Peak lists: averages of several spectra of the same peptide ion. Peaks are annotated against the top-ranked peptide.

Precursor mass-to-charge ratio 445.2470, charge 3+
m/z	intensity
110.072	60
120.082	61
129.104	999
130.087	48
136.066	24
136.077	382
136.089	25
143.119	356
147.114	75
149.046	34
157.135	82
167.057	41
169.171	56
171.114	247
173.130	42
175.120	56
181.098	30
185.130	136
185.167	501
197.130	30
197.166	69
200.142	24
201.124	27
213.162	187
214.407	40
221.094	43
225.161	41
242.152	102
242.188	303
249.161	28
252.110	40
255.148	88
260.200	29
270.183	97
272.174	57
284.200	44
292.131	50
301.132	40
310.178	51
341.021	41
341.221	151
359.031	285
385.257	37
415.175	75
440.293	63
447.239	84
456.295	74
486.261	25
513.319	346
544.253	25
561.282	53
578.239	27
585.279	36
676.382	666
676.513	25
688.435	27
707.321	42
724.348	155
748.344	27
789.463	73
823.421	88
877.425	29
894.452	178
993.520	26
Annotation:
- y_1 +K, 147.11
- y_2 +Y, 310.18
- y_3 +H, 447.24
- y_4 +N, 561.28
- y_5 +Y, 724.35
- y_6 +V, 823.42
- y_7 +A, 894.45
- y_8 +V, 993.52
- b_2 +(+57.02)-VL, 270.18
- b_3 +A, 341.22
- b_4 +V, 440.29
- y_1-NH3, 130.09
- y_4-NH3, 544.25
- y_5-NH3, 707.32
- y_7-NH3, 877.43
- a_1, 129.10
- a_2, 242.19
- internal AVA, 242.15
- internal LAV, 284.20
- internal YNH, 415.18
- internal YNHY, 578.24
- imm. H, 110.07
- imm. Y, 136.08
Assignment: (+57.02)-VLAVAVYNHYK
Certainty: 0.99
PTMs: carbamidomethylation on the N-terminus; Matched intensity: 43%; Species: Escherichia coli; Residues the ladder does not order: V1-L2

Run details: Biological source: Escherichia coli. Which fragmentation method? HCD.